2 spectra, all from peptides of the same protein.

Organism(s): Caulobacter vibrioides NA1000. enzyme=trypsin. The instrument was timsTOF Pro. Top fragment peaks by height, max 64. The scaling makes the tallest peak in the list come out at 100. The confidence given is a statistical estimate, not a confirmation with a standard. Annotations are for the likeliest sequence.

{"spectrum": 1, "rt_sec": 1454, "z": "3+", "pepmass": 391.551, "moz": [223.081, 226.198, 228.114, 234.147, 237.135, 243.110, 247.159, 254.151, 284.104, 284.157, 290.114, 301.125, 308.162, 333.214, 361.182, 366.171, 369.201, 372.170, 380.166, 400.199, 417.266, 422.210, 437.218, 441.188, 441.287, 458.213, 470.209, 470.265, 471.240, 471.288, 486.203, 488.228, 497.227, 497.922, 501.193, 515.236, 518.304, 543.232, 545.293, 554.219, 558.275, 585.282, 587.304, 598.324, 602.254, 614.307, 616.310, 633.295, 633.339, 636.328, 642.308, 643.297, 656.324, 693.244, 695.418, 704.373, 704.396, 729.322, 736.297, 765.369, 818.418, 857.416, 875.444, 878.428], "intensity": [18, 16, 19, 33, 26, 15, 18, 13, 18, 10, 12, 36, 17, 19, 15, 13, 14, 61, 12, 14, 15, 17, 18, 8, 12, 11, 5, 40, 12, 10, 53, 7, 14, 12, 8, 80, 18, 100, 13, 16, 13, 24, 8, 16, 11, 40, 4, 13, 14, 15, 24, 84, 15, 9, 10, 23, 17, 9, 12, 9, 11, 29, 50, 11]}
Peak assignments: {"y2": 234.147, "y3": 333.214, "y4": 470.265, "y5": 633.339, "y6": 704.373, "y8": 818.418, "y9": 875.444, "y5-NH3": 616.310, "y5-H2O^2": 308.162, "y9-H2O": 857.416}
Peptide: IALGGGAYHVSK, probability 99%

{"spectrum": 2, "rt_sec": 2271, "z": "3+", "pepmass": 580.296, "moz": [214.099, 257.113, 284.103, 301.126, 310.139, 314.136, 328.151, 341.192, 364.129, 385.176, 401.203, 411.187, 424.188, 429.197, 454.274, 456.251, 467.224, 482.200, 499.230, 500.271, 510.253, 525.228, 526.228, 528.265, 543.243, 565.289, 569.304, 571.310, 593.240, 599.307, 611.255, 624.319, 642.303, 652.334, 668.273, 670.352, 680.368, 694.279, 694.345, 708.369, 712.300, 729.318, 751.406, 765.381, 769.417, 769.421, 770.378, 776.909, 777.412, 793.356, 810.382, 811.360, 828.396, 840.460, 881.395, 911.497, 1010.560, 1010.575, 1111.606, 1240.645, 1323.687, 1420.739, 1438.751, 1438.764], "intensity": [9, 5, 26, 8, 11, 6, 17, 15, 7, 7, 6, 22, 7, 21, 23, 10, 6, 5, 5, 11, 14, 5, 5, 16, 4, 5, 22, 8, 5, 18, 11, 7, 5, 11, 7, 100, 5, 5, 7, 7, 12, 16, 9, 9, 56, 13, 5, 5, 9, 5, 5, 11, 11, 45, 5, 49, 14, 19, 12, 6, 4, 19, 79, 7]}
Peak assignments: {"y3": 341.192, "y4": 454.274, "y5": 569.304, "y6": 670.352, "y7": 769.421, "y8": 840.460, "y9": 911.497, "y9^2": 456.251, "y10": 1010.560, "y11": 1111.606, "y12": 1240.645, "y14": 1438.751, "y15^2": 776.909, "b2": 301.126, "b4": 499.230, "b6": 729.318, "b7": 828.396, "y6-H2O": 652.334, "y7-H2O": 751.406, "y13-H2O": 1323.687, "y14-H2O": 1420.739, "b2-NH3": 284.103, "b4-NH3": 482.200, "b5-NH3": 611.255, "b6-NH3": 712.300, "b7-H2O": 810.382, "b7-NH3": 811.360, "int PTE-H2O": 310.139, "int PTE": 328.151, "int ETVA": 401.203, "int PTET": 429.197, "int TDLH": 467.224, "int PTETV": 528.265, "int PTETVA": 599.307, "y15^2 M+1": 777.412}
Peptide: WNPTETVAAVTDLHGK, probability 99%

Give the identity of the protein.
TonB-dependent receptor (CCNA_00028, A0A0H3C5S7).

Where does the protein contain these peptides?
WNPTETVAAVTDLHGK (367-382), IALGGGAYHVSK (686-697).

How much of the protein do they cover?
Covered residues: 28/773 (4%).